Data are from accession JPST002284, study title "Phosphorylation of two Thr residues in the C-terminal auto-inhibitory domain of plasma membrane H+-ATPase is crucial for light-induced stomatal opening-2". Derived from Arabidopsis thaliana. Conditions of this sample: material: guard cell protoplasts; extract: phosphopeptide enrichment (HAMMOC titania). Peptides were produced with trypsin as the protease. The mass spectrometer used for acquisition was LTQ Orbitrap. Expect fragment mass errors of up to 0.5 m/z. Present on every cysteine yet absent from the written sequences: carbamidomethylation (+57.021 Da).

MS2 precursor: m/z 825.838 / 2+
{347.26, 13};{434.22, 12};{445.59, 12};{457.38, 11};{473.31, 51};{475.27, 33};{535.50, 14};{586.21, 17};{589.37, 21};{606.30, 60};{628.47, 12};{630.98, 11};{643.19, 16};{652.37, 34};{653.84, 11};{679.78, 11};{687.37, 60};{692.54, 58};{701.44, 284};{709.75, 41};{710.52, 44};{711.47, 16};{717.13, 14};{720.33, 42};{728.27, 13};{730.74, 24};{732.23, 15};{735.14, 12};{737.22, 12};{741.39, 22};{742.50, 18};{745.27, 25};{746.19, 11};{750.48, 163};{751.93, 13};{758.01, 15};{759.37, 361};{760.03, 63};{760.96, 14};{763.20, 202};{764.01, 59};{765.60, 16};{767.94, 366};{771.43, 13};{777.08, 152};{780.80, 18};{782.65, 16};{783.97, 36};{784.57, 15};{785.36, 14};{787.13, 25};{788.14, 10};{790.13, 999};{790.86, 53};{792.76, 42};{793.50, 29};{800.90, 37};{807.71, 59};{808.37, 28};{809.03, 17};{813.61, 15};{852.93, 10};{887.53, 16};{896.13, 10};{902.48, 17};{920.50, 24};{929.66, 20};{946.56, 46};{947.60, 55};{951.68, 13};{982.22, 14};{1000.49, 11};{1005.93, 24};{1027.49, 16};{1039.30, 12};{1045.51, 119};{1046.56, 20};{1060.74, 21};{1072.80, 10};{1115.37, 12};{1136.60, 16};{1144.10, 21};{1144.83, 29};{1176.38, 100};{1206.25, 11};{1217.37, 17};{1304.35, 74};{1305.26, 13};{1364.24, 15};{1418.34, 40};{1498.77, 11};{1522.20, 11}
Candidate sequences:
* GTKFTS[Phospho]EDVMQNVD [0.85]
* GTKFT[Phospho]SEDVMQNVD [0.10]
The fragments leave the site open.
Modified residues: phosphorylation on S6 | Elemental formula: C65H104N17O29PS | Matched intensity: 27% | Observed mass: 1649.661 Da
What each peak is, assuming the first:
b13++: 759.37
b13-H2O++: 750.48
p-H3PO4++: 777.08
b9: 1045.51
b10: 1176.38
b11: 1304.35
y5: 606.30
y6-H2O: 687.37
b9-H3PO4: 947.60
b8: 946.56
y4: 475.27
b9 M+1: 1046.56
b11 M+1: 1305.26